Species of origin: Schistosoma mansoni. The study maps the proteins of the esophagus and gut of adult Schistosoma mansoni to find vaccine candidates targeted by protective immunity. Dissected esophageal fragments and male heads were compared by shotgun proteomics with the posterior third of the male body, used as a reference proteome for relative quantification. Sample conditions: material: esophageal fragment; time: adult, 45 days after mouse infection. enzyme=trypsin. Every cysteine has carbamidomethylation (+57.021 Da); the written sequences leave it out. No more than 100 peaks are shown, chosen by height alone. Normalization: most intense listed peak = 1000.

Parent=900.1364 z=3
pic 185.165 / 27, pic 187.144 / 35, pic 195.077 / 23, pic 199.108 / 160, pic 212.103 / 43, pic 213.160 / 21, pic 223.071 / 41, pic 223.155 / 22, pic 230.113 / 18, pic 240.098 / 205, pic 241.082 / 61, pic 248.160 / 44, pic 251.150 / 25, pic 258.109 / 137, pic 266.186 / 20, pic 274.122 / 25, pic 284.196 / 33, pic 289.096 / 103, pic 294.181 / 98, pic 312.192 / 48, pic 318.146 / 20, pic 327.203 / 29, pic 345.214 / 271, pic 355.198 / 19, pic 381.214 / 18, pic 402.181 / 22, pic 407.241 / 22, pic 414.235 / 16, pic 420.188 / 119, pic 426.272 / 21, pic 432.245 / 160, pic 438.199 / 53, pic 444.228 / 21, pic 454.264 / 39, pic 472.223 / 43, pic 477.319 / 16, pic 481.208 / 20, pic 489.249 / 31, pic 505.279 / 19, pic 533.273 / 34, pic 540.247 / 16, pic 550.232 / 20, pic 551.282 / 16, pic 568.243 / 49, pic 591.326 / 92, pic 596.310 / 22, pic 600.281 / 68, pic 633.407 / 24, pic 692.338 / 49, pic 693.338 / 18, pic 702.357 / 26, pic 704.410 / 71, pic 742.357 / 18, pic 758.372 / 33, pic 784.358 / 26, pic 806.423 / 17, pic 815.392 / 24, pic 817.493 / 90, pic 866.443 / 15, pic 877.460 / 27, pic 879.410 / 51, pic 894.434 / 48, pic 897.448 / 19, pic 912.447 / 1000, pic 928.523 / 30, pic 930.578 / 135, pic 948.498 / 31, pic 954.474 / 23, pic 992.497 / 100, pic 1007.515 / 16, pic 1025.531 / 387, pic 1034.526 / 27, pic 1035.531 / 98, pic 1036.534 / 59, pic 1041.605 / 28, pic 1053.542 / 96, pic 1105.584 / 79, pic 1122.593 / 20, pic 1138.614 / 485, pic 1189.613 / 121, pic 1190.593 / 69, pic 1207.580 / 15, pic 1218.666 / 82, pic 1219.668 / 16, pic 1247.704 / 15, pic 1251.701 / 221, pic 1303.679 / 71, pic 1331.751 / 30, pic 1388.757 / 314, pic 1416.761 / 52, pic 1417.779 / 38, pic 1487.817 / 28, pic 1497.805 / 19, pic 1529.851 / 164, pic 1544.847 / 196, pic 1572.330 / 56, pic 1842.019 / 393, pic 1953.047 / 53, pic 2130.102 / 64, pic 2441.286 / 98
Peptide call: EQPTICQPSLGVHIILPGYYSPTK
Confidence: 0.99
Calculated monoisotopic mass: 2697.3836 Da | Precursor mass error: +1.4 ppm | Intensity explained: 68% | Bonds covered: 15 of 23 | Measured neutral mass: 2697.387 Da | Order not fixed by the main ion series: E1-Q2, P3-I5, C6-Q7, P8-L10, T23-K24
Ions assigned:
mz,ion
199.108,int PT
223.155,int HI-28
230.113,a2
240.098,b2-18
241.082,b2-17
248.160,y2
251.150,int HI
258.109,b2
274.122,int IC
289.096,int CQ
294.181,int PTI-18
312.192,int PTI
318.146,int PGY
327.203,y3-18
345.214,y3
355.198,int PSLG
402.181,int ICQ
407.241,int LGVH
414.235,y4-18
432.245,y4
438.199,b4-18
454.264,int PSLGV
472.223,int PTIC
477.319,int HIIL
481.208,int PGYY
551.282,b5-18
568.243,int PGYYS
591.326,int PSLGVH
600.281,int PTICQ
758.372,y6
815.392,y7
894.434,y8-18
912.447,y8
1007.515,y9-18
1025.531,y9
1138.614,y10
1251.701,y11
1388.757,y12
1487.817,y13
1544.847,y14
1842.019,y17
1953.047,y18-17
2130.102,y19
2441.286,y22